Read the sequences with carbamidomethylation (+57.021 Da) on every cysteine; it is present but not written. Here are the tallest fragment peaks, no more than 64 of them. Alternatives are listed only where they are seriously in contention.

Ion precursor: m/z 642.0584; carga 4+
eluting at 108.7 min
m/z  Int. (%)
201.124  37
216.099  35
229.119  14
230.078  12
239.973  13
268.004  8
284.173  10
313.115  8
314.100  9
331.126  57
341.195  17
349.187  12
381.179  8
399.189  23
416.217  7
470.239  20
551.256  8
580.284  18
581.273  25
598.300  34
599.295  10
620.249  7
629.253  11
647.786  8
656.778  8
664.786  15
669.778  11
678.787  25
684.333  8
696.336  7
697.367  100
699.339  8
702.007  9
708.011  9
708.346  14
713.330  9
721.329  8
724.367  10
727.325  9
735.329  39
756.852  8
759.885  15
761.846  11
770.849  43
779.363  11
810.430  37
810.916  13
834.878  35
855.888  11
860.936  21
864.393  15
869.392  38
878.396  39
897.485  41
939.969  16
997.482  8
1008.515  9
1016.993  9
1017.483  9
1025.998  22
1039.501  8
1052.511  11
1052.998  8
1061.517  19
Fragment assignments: no assignments
Peptide candidates: no reliable match
Neutral mass: 2564.204 Da

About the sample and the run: Digest: trypsin. The spectra were recorded on Q Exactive.